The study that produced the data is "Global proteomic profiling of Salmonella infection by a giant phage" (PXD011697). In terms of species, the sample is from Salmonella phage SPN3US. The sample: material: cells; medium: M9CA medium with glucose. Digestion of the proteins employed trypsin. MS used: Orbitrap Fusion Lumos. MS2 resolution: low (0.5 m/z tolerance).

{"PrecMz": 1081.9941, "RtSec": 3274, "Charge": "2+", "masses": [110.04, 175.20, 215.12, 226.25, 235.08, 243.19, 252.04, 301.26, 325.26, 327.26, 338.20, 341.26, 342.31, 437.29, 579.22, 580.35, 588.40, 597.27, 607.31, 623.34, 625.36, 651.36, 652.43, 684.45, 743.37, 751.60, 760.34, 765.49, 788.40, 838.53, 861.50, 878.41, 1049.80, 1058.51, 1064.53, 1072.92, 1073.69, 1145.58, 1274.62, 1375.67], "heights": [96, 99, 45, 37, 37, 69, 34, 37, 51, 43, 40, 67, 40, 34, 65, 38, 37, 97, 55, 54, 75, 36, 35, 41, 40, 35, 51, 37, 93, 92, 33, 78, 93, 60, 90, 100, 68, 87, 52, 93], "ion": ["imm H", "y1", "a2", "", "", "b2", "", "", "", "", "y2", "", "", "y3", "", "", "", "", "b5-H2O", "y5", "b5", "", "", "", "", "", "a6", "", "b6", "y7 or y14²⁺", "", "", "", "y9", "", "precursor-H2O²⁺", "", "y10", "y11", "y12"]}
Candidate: ELMNHYTESGYSQSVVYR
Probability: 0.99
Modified residues: none
Elemental formula: C94H139N25O32S
Calculated mass: 2161.9739 Da
Precursor error: -0.1 ppm
Backbone bonds with an ion: 10 of 17
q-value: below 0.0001
Source protein: Uncharacterized protein (SPN3US_0025, G5DEB8)
Species: Salmonella phage
Order taken from the database: E1-L2, M3-H5, G10-Q13, S14-V15